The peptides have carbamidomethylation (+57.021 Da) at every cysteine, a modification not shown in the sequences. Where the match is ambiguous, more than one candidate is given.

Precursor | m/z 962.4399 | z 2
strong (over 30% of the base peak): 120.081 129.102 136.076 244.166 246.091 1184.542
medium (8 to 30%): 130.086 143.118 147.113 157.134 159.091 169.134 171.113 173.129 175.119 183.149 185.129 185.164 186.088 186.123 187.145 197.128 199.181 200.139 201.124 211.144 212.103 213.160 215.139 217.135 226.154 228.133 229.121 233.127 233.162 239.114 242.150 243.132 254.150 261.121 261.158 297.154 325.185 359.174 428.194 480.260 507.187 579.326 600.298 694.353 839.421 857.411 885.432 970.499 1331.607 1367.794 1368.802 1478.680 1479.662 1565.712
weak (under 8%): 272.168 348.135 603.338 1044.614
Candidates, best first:
1. MNISFFPSDAVDFFMR: very strong, 99%
Modifications: none
Elemental formula: C89H126N20O24S2
Precursor mass error: -2.2 ppm
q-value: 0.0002
Precursor neutral mass: 1922.865 Da
Stretches of unproven order: M1-N2, P7-D9, A10-D12, F13-M15
Annotation:
  120.081 F immonium
  175.119 y1
  246.091 b2
  359.174 b3
  428.194 b4-H2O
  600.298 y4
  885.432 y7
  1184.542 y10
  1331.607 y11
  1478.680 y12
  1565.712 y13

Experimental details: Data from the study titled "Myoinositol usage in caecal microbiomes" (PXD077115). Sample origin: Gallus gallus. The study asks how gut bacteria of laying hens use myo-inositol, using anaerobic enrichment cultures from ileal and caecal digesta of three hens grown in minimal medium without myo-inositol, with unlabelled myo-inositol or with 13C-labelled myo-inositol. Cultures were sampled over a 36 h time course for metaproteomics with protein stable-isotope probing and 13C-NMR metabolomics. Sample conditions: material: enrichment culture cell pellet from caecal digesta; treatment: 13C-labelled myo-inositol, 1 mM; dose: 1 mM; time: 8 hour incubation; medium: anaerobic minimal medium, 39 °C. Digested with trypsin. Spectra were recorded on Q Exactive HF using HCD fragmentation.